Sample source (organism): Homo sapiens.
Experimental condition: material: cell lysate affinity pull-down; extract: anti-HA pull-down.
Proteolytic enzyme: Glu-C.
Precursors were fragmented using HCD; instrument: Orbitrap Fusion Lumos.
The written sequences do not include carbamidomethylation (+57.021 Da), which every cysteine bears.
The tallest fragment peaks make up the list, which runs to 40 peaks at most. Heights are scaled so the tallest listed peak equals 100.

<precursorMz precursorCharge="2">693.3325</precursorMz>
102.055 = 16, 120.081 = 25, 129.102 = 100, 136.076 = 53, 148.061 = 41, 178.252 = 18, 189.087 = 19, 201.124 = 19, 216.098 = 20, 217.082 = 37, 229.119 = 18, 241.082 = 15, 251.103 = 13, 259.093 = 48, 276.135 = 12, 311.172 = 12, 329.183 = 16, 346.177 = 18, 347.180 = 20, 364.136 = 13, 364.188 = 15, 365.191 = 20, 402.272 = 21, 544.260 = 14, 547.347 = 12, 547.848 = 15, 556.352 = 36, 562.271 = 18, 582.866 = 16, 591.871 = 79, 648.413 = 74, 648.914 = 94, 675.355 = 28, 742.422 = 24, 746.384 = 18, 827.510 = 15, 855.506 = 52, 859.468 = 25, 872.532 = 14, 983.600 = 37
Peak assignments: 148.06 (y1); 364.14 (y3); 229.12 (b2); 746.38 (b6); 859.47 (b7); 259.09 (y2-H2O); 201.12 (a2); 346.18 (int. IYS-H2O); 364.19 (int. IYS); 102.06 (imm E); 120.08 (imm F); 136.08 (imm Y)
Peptide matches:
- LDFQKNIYSEE (confidence 0.99)
PTMs: none
Theoretical neutral mass: 1384.6511 Da
Bonds covered: 5 of 10
Observed mass: 1384.650 Da